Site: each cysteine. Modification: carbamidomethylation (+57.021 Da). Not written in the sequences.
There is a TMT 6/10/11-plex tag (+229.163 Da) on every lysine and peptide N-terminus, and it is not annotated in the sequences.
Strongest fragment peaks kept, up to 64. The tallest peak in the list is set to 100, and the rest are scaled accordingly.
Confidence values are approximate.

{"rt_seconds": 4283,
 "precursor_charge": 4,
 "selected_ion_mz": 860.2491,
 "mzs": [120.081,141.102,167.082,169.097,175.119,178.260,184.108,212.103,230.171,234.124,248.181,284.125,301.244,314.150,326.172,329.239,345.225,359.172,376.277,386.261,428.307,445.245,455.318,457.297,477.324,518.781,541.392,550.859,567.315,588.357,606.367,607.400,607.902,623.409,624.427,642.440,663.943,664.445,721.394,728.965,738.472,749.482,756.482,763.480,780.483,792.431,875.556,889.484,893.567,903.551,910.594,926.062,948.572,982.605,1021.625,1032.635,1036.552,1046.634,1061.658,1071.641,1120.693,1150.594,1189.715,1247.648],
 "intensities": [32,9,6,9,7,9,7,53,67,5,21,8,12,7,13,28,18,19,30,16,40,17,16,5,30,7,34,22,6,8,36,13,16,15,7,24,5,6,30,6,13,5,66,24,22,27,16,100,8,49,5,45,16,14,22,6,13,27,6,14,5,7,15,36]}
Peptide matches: {"VVITNFPAPKPLDIQVPNFPADETK": "almost certain"}
Modifications: only the fixed ones
Theoretical neutral mass: 3436.9579 Da
Error: +2.7 ppm
Backbone bonds with an ion: 20 of 24
Precursor neutral mass: 3436.967 Da
Stretches of unproven order: P7-A8, P9-K10, P11-D13
Fragment matches: 120.08: imm. F, 141.10: int(PA-CO), 169.10: int(PA), 184.11: int(PN-CO), 212.10: int(PN), 230.17: tag ion, 284.13: int(PAD), 301.24: a(1), 326.17: int(PLD), 329.24: b(1), 359.17: int(NFP), 376.28: y(1), 428.31: b(2), 445.25: y(6) 2+, 455.32: int(PK), 477.32: y(2), 518.78: y(7) 2+, 541.39: b(3), 567.32: int(PLDIQ), 588.36: y(3)-H2O, 606.37: y(3), 623.41: int(PAPK), 624.43: b(4)-H2O, 642.44: b(4), 721.39: y(4), 738.47: b(5)-H2O, 756.48: b(5), 763.48: b(10) 2+, 780.48: int(PKPLD), 792.43: y(5), 875.56: a(6), 889.48: y(6), 893.57: int(PKPLDI), 903.55: b(6), 926.06: b(13) 2+, 982.61: b(14) 2+, 1036.55: y(7), 1046.63: b(15) 2+, 1071.64: b(8), 1150.59: y(8), 1247.65: y(9)

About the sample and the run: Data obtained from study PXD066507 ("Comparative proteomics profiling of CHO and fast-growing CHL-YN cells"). Species of origin: Cricetulus griseus. Recorded for this sample: tmt channels: CHO-K1-IgG cells, CHL-YN-IgG cells, lung tissue (triplicates); fraction: 24. Digestion protease: trypsin. Instrument = Orbitrap Fusion Lumos; fragmentation = HCD.